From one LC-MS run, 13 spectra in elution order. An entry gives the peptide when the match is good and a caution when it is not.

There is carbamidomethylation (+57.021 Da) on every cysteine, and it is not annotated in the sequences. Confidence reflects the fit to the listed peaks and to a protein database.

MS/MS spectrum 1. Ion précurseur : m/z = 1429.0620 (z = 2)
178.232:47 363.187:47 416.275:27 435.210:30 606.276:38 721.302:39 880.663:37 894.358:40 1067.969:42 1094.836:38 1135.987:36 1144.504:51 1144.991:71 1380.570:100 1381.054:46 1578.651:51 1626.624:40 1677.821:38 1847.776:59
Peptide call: S(+79.97)GDETPGSEAPGDKAVEEQGDDQDSEK - 0.35; alternatively SGDET(+79.97)PGSEAPGDKAVEEQGDDQDSEK - 0.20
Peak annotations (top candidate):
178.232:47[unknown] 363.187:47[y3] 416.275:27[unknown] 435.210:30[unknown] 606.276:38[y5] 721.302:39[y6] 880.663:37[unknown] 894.358:40[unknown] 1067.969:42[unknown] 1094.836:38[unknown] 1135.987:36[y22-NH3 2+] 1144.504:51[y22 2+] 1144.991:71[unknown] 1380.570:100[unknown] 1381.054:46[unknown] 1578.651:51[b16] 1626.624:40[unknown] 1677.821:38[unknown] 1847.776:59[unknown]

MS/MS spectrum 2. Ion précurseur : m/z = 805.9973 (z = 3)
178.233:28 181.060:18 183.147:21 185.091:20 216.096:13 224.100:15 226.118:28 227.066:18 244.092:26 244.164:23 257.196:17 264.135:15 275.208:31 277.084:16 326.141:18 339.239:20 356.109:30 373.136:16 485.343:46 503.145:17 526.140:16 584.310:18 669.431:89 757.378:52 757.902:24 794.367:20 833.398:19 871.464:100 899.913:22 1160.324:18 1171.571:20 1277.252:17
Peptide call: QDEM(+15.99)DES(+79.97)DDDLDDKPSPIKK - 0.85
Theoretical neutral mass: 2414.9673 Da
Cleavages seen: 5 of 19
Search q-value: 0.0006
Residues the ladder does not order: Q1-D2, M4-K14, P15-S16, P17-I18
Peak annotations:
178.233:28[unknown] 181.060:18[unknown] 183.147:21[unknown] 185.091:20[unknown] 216.096:13[a2] 224.100:15[unknown] 226.118:28[unknown] 227.066:18[b2-NH3] 244.092:26[b2] 244.164:23[unknown] 257.196:17[y2-H2O] 264.135:15[unknown] 275.208:31[y2] 277.084:16[unknown] 326.141:18[unknown] 339.239:20[int PIK] 356.109:30[b3-NH3] 373.136:16[b3] 485.343:46[y4] 503.145:17[b4-NH3] 526.140:16[unknown] 584.310:18[unknown] 669.431:89[y6] 757.378:52[unknown] 757.902:24[unknown] 794.367:20[unknown] 833.398:19[unknown] 871.464:100[unknown] 899.913:22[unknown] 1160.324:18[unknown] 1171.571:20[unknown] 1277.252:17[unknown]

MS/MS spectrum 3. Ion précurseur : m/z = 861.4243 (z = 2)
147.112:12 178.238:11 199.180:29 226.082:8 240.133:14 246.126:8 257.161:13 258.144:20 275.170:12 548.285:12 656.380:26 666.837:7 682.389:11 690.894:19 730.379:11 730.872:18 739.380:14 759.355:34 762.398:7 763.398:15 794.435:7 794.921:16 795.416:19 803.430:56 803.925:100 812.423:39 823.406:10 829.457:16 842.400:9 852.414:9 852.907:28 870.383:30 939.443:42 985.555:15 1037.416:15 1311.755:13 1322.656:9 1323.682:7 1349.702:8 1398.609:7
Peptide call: QDS(+79.97)PTKRPALCIQK - 0.99
Theoretical neutral mass: 1720.8332 Da
Cleavages seen: 6 of 13
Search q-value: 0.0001
Residues the ladder does not order: Q1-S3, P4-K6, P8-L10, C11-I12
Peak annotations:
147.112:12[y1] 178.238:11[unknown] 199.180:29[unknown] 226.082:8[b2-H2O] 240.133:14[unknown] 246.126:8[unknown] 257.161:13[y2-H2O] 258.144:20[y2-NH3] 275.170:12[y2] 548.285:12[y4] 656.380:26[y11 2+] 666.837:7[unknown] 682.389:11[unknown] 690.894:19[y12-H3PO4 2+] 730.379:11[unknown] 730.872:18[y12-H2O 2+] 739.380:14[b13-H3PO4 2+] 759.355:34[unknown] 762.398:7[unknown] 763.398:15[unknown] 794.435:7[unknown] 794.921:16[unknown] 795.416:19[unknown] 803.430:56[unknown] 803.925:100[unknown] 812.423:39[unknown] 823.406:10[unknown] 829.457:16[y7] 842.400:9[unknown] 852.414:9[precursor-H2O 2+] 852.907:28[precursor-NH3 2+] 870.383:30[unknown] 939.443:42[unknown] 985.555:15[y8] 1037.416:15[unknown] 1311.755:13[y11] 1322.656:9[unknown] 1323.682:7[unknown] 1349.702:8[b12-H3PO4] 1398.609:7[unknown]

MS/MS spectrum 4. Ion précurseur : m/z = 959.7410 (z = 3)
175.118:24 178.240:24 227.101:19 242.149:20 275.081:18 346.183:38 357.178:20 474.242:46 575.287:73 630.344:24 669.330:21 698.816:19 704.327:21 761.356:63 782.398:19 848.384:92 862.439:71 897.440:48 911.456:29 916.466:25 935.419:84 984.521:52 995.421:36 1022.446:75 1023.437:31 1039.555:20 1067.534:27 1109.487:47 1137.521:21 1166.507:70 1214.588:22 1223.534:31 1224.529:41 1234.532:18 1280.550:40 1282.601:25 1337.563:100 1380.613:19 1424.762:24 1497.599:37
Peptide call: LQDS(+79.97)RSLDGLSGACGGGGSSSSGETGAGGGR - 0.55; alternatively LQDSRS(+79.97)LDGLSGACGGGGSSSSGETGAGGGR - 0.45
Peak annotations (top candidate):
175.118:24[y1] 178.240:24[unknown] 227.101:19[unknown] 242.149:20[b2] 275.081:18[int CGG] 346.183:38[y4] 357.178:20[b3] 474.242:46[y6] 575.287:73[y7] 630.344:24[unknown] 669.330:21[b6-H3PO4] 698.816:19[unknown] 704.327:21[y8] 761.356:63[y9] 782.398:19[unknown] 848.384:92[y10] 862.439:71[unknown] 897.440:48[b8-H3PO4] 911.456:29[unknown] 916.466:25[unknown] 935.419:84[y11] 984.521:52[unknown] 995.421:36[b8] 1022.446:75[y12] 1023.437:31[unknown] 1039.555:20[unknown] 1067.534:27[b10-H3PO4] 1109.487:47[y13] 1137.521:21[unknown] 1166.507:70[y14] 1214.588:22[unknown] 1223.534:31[y15] 1224.529:41[y15 isotope] 1234.532:18[b11-H2O] 1280.550:40[y16] 1282.601:25[unknown] 1337.563:100[y17] 1380.613:19[b13] 1424.762:24[unknown] 1497.599:37[y18]

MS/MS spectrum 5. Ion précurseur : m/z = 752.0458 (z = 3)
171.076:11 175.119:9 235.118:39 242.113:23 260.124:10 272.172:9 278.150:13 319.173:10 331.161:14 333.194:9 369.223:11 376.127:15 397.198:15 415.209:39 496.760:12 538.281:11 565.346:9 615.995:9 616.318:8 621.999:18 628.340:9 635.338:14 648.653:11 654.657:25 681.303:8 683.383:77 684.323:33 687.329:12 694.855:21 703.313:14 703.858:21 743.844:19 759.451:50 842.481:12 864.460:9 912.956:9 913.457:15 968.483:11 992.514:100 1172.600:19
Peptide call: STAAVSYTNYKKT(+79.97)PPPVPPR - 0.70; alternatively STAAVSYTNY(+79.97)KKTPPPVPPR - 0.10; alternatively STAAVSY(+79.97)TNYKKTPPPVPPR - 0.05
Peak annotations (top candidate):
171.076:11[b2-H2O] 175.119:9[y1] 235.118:39[unknown] 242.113:23[b3-H2O] 260.124:10[b3] 272.172:9[y2] 278.150:13[unknown] 319.173:10[unknown] 331.161:14[b4] 333.194:9[unknown] 369.223:11[y3] 376.127:15[int T(+79.97)PP] 397.198:15[unknown] 415.209:39[unknown] 496.760:12[unknown] 538.281:11[unknown] 565.346:9[y5] 615.995:9[unknown] 616.318:8[unknown] 621.999:18[unknown] 628.340:9[unknown] 635.338:14[unknown] 648.653:11[unknown] 654.657:25[unknown] 681.303:8[unknown] 683.383:77[unknown] 684.323:33[unknown] 687.329:12[unknown] 694.855:21[unknown] 703.313:14[unknown] 703.858:21[unknown] 743.844:19[unknown] 759.451:50[y7] 842.481:12[y8-H3PO4] 864.460:9[unknown] 912.956:9[y15 2+] 913.457:15[y15 2+ isotope] 968.483:11[unknown] 992.514:100[unknown] 1172.600:19[unknown]

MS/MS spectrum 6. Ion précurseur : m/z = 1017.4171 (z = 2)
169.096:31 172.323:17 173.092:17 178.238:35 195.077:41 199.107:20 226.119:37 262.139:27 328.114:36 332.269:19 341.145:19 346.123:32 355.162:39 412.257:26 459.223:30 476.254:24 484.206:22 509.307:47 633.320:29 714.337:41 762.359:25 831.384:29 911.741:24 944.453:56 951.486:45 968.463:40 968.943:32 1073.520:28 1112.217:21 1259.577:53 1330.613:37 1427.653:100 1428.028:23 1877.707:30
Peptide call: ETDYPAGEELS(+79.97)ESGQVDK - 0.99
Theoretical neutral mass: 2032.8150 Da
Cleavages seen: 4 of 17
Residues the ladder does not order: E1-D3, Y4-S11, S13-V16, D17-K18
Peak annotations:
169.096:31[int PA] 172.323:17[unknown] 173.092:17[unknown] 178.238:35[unknown] 195.077:41[unknown] 199.107:20[unknown] 226.119:37[int PAG] 262.139:27[y2] 328.114:36[b3-H2O] 332.269:19[unknown] 341.145:19[unknown] 346.123:32[b3] 355.162:39[int PAGE] 412.257:26[unknown] 459.223:30[unknown] 476.254:24[unknown] 484.206:22[int PAGEE] 509.307:47[unknown] 633.320:29[y6] 714.337:41[y14-H3PO4 2+] 762.359:25[y7] 831.384:29[y8-H3PO4] 911.741:24[unknown] 944.453:56[y9-H3PO4] 951.486:45[unknown] 968.463:40[unknown] 968.943:32[unknown] 1073.520:28[y10-H3PO4] 1112.217:21[unknown] 1259.577:53[y12-H3PO4] 1330.613:37[y13-H3PO4] 1427.653:100[y14-H3PO4] 1428.028:23[unknown] 1877.707:30[unknown]

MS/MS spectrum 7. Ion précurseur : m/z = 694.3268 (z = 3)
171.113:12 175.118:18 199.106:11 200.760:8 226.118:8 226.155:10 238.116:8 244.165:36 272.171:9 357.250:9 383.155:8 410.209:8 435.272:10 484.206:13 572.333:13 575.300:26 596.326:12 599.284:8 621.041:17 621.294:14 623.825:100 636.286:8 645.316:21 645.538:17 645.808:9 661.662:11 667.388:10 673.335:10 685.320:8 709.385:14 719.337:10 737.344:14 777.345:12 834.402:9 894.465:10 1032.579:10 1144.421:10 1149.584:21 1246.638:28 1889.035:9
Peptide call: TPTDS(+79.97)PGVPPSANAHHLFR - 0.85; alternatively TPT(+79.97)DSPGVPPSANAHHLFR - 0.10; alternatively T(+79.97)PTDSPGVPPSANAHHLFR - 0.05
Theoretical neutral mass: 2079.9528 Da
Cleavages seen: 8 of 18
Residues the ladder does not order: T1-P2, T3-V8, P10-A12, N13-A14, L17-F18
Peak annotations (top candidate):
171.113:12[a2] 175.118:18[y1] 199.106:11[b2] 200.760:8[unknown] 226.118:8[unknown] 226.155:10[unknown] 238.116:8[unknown] 244.165:36[unknown] 272.171:9[unknown] 357.250:9[unknown] 383.155:8[unknown] 410.209:8[unknown] 435.272:10[y3] 484.206:13[b5-H3PO4] 572.333:13[y4] 575.300:26[y10 2+] 596.326:12[unknown] 599.284:8[unknown] 621.041:17[unknown] 621.294:14[unknown] 623.825:100[y11 2+] 636.286:8[unknown] 645.316:21[unknown] 645.538:17[unknown] 645.808:9[unknown] 661.662:11[precursor-H3PO4 3+] 667.388:10[unknown] 673.335:10[unknown] 685.320:8[unknown] 709.385:14[y5] 719.337:10[unknown] 737.344:14[b8-H3PO4] 777.345:12[unknown] 834.402:9[b9-H3PO4] 894.465:10[y7] 1032.579:10[unknown] 1144.421:10[unknown] 1149.584:21[y10] 1246.638:28[y11] 1889.035:9[unknown]

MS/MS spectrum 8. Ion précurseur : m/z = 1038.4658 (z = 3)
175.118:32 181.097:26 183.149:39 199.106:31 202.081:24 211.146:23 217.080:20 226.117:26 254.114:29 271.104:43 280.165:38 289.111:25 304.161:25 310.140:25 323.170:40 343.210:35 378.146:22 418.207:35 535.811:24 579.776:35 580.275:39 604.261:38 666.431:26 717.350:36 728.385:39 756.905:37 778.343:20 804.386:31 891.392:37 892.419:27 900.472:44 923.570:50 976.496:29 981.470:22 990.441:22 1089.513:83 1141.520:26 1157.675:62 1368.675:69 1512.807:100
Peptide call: SNSVDTGPSSSLSTPTEPLS(+79.97)PTSSLGEERN - 0.90
Theoretical neutral mass: 3112.3721 Da
Cleavages seen: 7 of 29
Residues the ladder does not order: S1-N2, V4-T6, G7-S20, P21-S23, L25-E27, E28-N30
Peak annotations:
175.118:32[unknown] 181.097:26[unknown] 183.149:39[unknown] 199.106:31[unknown] 202.081:24[b2] 211.146:23[unknown] 217.080:20[unknown] 226.117:26[unknown] 254.114:29[unknown] 271.104:43[b3-H2O] 280.165:38[unknown] 289.111:25[b3] 304.161:25[unknown] 310.140:25[unknown] 323.170:40[unknown] 343.210:35[unknown] 378.146:22[unknown] 418.207:35[y3] 535.811:24[unknown] 579.776:35[y11-H3PO4 2+] 580.275:39[y11-H3PO4 2+ isotope] 604.261:38[b6] 666.431:26[unknown] 717.350:36[y6] 728.385:39[unknown] 756.905:37[unknown] 778.343:20[unknown] 804.386:31[y7] 891.392:37[unknown] 892.419:27[unknown] 900.472:44[unknown] 923.570:50[unknown] 976.496:29[unknown] 981.470:22[unknown] 990.441:22[unknown] 1089.513:83[y10] 1141.520:26[unknown] 1157.675:62[unknown] 1368.675:69[y13-H3PO4] 1512.807:100[unknown]

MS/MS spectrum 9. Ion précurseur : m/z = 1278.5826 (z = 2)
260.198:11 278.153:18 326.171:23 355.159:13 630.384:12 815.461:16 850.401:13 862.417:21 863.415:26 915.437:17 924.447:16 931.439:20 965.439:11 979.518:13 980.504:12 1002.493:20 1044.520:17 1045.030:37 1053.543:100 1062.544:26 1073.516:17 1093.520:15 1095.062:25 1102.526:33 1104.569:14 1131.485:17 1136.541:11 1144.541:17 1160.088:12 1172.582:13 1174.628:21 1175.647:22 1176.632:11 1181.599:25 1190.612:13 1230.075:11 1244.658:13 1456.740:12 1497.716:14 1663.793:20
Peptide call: ATT(+79.97)PPNQGRPDS(+79.97)PVYANLQELK - 0.30; alternatively AT(+79.97)TPPNQGRPDS(+79.97)PVYANLQELK - 0.15; alternatively AT(+79.97)T(+79.97)PPNQGRPDSPVYANLQELK - 0.10
Peak annotations (top candidate):
260.198:11[y2] 278.153:18[unknown] 326.171:23[unknown] 355.159:13[unknown] 630.384:12[y5] 815.461:16[y7] 850.401:13[unknown] 862.417:21[unknown] 863.415:26[unknown] 915.437:17[unknown] 924.447:16[unknown] 931.439:20[unknown] 965.439:11[unknown] 979.518:13[unknown] 980.504:12[unknown] 1002.493:20[b10-H3PO4] 1044.520:17[y18-H2O 2+] 1045.030:37[y18-H2O 2+ isotope] 1053.543:100[unknown] 1062.544:26[unknown] 1073.516:17[unknown] 1093.520:15[y19-NH3 2+] 1095.062:25[unknown] 1102.526:33[unknown] 1104.569:14[unknown] 1131.485:17[unknown] 1136.541:11[unknown] 1144.541:17[unknown] 1160.088:12[unknown] 1172.582:13[unknown] 1174.628:21[y10] 1175.647:22[unknown] 1176.632:11[unknown] 1181.599:25[unknown] 1190.612:13[unknown] 1230.075:11[unknown] 1244.658:13[unknown] 1456.740:12[unknown] 1497.716:14[unknown] 1663.793:20[unknown]

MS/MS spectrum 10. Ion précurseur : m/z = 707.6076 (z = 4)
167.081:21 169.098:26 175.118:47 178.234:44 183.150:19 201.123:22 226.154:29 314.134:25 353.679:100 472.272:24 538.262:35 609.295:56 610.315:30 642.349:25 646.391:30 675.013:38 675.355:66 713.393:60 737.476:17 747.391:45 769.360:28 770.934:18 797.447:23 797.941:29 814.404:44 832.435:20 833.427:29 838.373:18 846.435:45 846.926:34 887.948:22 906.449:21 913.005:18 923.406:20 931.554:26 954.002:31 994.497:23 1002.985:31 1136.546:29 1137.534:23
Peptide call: KVNVTVDYIRPAS(+79.97)PATETVPAFSER - 0.45; alternatively KVNVT(+79.97)VDYIRPASPATETVPAFSER - 0.40; alternatively KVNVTVDY(+79.97)IRPASPATETVPAFSER - 0.05
Peak annotations (top candidate):
167.081:21[unknown] 169.098:26[unknown] 175.118:47[y1] 178.234:44[unknown] 183.150:19[unknown] 201.123:22[unknown] 226.154:29[unknown] 314.134:25[unknown] 353.679:100[y6 2+] 472.272:24[unknown] 538.262:35[y4] 609.295:56[y5] 610.315:30[unknown] 642.349:25[unknown] 646.391:30[unknown] 675.013:38[b18 3+] 675.355:66[unknown] 713.393:60[b13-H3PO4 2+] 737.476:17[unknown] 747.391:45[unknown] 769.360:28[unknown] 770.934:18[unknown] 797.447:23[b15-H3PO4 2+] 797.941:29[b15-H3PO4 2+ isotope] 814.404:44[unknown] 832.435:20[unknown] 833.427:29[unknown] 838.373:18[unknown] 846.435:45[b15 2+] 846.926:34[unknown] 887.948:22[b16-H2O 2+] 906.449:21[unknown] 913.005:18[unknown] 923.406:20[unknown] 931.554:26[unknown] 954.002:31[unknown] 994.497:23[unknown] 1002.985:31[b18-H2O 2+] 1136.546:29[y10] 1137.534:23[unknown]

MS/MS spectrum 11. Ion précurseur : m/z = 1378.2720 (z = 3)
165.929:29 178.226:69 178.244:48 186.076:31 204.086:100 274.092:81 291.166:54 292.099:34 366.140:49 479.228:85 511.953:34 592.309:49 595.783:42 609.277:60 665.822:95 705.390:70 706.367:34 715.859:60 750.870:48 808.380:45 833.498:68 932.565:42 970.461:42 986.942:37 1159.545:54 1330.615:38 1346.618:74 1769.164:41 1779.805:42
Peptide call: CGSGPVHISGQHLVAVEEDAES(+79.97)EDEDEEDVKLLGMSGK - 0.90
Theoretical neutral mass: 4131.7926 Da
Cleavages seen: 10 of 37
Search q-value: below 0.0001
Residues the ladder does not order: C1-I8, S9-H12, V14-A15, V16-D29, G34-M35, S36-K38
Peak annotations:
165.929:29[unknown] 178.226:69[unknown] 178.244:48[unknown] 186.076:31[unknown] 204.086:100[unknown] 274.092:81[unknown] 291.166:54[y3] 292.099:34[unknown] 366.140:49[unknown] 479.228:85[y5] 511.953:34[unknown] 592.309:49[y6] 595.783:42[unknown] 609.277:60[b12 2+] 665.822:95[b13 2+] 705.390:70[y7] 706.367:34[unknown] 715.859:60[unknown] 750.870:48[b15 2+] 808.380:45[b8] 833.498:68[y8] 932.565:42[y9] 970.461:42[unknown] 986.942:37[unknown] 1159.545:54[unknown] 1330.615:38[b13] 1346.618:74[unknown] 1769.164:41[unknown] 1779.805:42[y32-NH3 2+]

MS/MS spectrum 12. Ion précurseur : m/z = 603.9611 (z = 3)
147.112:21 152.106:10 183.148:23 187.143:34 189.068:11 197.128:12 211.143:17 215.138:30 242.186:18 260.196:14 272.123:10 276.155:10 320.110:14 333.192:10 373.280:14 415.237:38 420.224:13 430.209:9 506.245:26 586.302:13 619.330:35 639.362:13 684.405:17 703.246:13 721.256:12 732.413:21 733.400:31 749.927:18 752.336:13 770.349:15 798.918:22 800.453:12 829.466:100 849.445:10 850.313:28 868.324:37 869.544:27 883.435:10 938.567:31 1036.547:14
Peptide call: LSHS(+79.97)DTFIPLLTEEK - 0.55; alternatively LS(+79.97)HSDTFIPLLTEEK - 0.40
Peak annotations (top candidate):
147.112:21[y1] 152.106:10[unknown] 183.148:23[int IP-CO] 187.143:34[int LT-CO] 189.068:11[unknown] 197.128:12[int LT-H2O] 211.143:17[int IP] 215.138:30[int LT] 242.186:18[unknown] 260.196:14[unknown] 272.123:10[unknown] 276.155:10[y2] 320.110:14[unknown] 333.192:10[unknown] 373.280:14[unknown] 415.237:38[y7 2+] 420.224:13[unknown] 430.209:9[unknown] 506.245:26[y4] 586.302:13[unknown] 619.330:35[y5] 639.362:13[unknown] 684.405:17[unknown] 703.246:13[b6-H2O] 721.256:12[b6] 732.413:21[y6] 733.400:31[unknown] 749.927:18[unknown] 752.336:13[unknown] 770.349:15[b7-H3PO4] 798.918:22[unknown] 800.453:12[unknown] 829.466:100[y7] 849.445:10[unknown] 850.313:28[b7-H2O] 868.324:37[b7] 869.544:27[unknown] 883.435:10[b8-H3PO4] 938.567:31[unknown] 1036.547:14[unknown]

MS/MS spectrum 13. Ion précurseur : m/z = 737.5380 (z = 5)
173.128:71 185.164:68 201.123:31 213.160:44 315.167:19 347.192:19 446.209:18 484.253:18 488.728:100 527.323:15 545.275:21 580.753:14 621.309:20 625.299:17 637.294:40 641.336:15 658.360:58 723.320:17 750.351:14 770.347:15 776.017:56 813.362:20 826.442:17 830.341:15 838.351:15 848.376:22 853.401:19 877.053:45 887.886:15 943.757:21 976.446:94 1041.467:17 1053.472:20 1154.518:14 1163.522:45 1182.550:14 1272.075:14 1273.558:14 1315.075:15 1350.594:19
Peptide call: VILSNMVSISSEPFGHLVDDGDIS(+79.97)DPEEHHAEK - 0.99
Theoretical neutral mass: 3682.6498 Da
Cleavages seen: 8 of 32
Residues the ladder does not order: V1-I2, L3-N5, V7-D25, P26-E27, A31-K33
Peak annotations:
173.128:71[int LS-CO] 185.164:68[a2] 201.123:31[int LS] 213.160:44[b2] 315.167:19[int LSN] 347.192:19[y3] 446.209:18[int LSNM] 484.253:18[y4] 488.728:100[y8 2+] 527.323:15[b5] 545.275:21[unknown] 580.753:14[y10-H3PO4 2+] 621.309:20[y5] 625.299:17[unknown] 637.294:40[y11-H3PO4 2+] 641.336:15[b6-NH3] 658.360:58[b6] 723.320:17[y13-H3PO4 2+] 750.351:14[y6] 770.347:15[unknown] 776.017:56[unknown] 813.362:20[unknown] 826.442:17[b8-H2O] 830.341:15[unknown] 838.351:15[y15-H3PO4 2+] 848.376:22[unknown] 853.401:19[unknown] 877.053:45[unknown] 887.886:15[y16-H3PO4 2+] 943.757:21[unknown] 976.446:94[y8] 1041.467:17[y19-H3PO4 2+] 1053.472:20[unknown] 1154.518:14[unknown] 1163.522:45[y21-H3PO4 2+] 1182.550:14[unknown] 1272.075:14[unknown] 1273.558:14[unknown] 1315.075:15[y24-H3PO4 2+] 1350.594:19[unknown]

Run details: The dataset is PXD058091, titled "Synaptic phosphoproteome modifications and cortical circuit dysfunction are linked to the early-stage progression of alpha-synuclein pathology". Organism(s): Mus musculus. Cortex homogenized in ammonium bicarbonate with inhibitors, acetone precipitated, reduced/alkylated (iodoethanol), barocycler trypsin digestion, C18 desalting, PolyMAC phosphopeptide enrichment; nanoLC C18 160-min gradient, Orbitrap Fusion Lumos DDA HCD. The sample: strain: C57; material: sensorimotor cortex homogenate; treatment: alpha-synuclein preformed fibrils; time: 3 months post-injection; extract: phosphopeptide enrichment (PolyMAC). Enzyme: trypsin. Measured on Orbitrap Fusion Lumos (HCD).